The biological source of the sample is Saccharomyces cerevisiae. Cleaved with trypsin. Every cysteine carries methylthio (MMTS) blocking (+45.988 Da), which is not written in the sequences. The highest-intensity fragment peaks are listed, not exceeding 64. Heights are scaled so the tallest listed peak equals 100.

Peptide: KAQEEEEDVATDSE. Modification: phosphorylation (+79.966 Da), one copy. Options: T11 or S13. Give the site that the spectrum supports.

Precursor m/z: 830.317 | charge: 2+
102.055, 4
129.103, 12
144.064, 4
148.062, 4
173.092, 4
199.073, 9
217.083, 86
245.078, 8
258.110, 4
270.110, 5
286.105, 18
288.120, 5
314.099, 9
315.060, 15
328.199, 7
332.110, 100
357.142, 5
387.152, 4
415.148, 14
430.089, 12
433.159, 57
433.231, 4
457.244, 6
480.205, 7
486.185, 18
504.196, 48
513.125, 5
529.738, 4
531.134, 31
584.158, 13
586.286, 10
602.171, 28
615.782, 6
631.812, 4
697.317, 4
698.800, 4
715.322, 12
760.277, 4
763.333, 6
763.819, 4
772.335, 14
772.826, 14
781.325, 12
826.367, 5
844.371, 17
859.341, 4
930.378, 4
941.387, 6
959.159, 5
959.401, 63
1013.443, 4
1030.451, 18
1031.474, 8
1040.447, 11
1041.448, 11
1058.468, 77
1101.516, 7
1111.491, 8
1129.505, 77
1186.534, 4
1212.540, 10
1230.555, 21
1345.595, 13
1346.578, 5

Placement on S13 fits y2 at 315.060, b11 at 1230.555 and b12 at 1345.595; placement on T11 does not. It sits on S13: KAQEEEEDVATDS[Phospho]E.

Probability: 95%
Explained peaks:
mz,ion
102.055,immonium E
148.062,y1
173.092,int AT
217.083,y2-H3PO4
245.078,int ED
258.110,int QE
270.110,int ATD-H2O
288.120,int ATD
315.060,y2
328.199,b3
332.110,y3-H3PO4
387.152,int QEE
430.089,y3
433.159,y4-H3PO4
457.244,b4
480.205,b8++
504.196,y5-H3PO4
513.125,y4-H2O
529.738,b9++
531.134,y4
584.158,y5-H2O
586.286,b5
602.171,y5
615.782,b11++
697.317,b6-H2O
715.322,b6
781.325,p-H3PO4++
826.367,b7-H2O
844.371,b7
941.387,b8-H2O
959.401,b8
1040.447,b9-H2O
1041.448,b9-NH3
1058.468,b9
1101.516,a10
1111.491,b10-H2O
1129.505,b10
1212.540,b11-H2O
1230.555,b11
1345.595,b12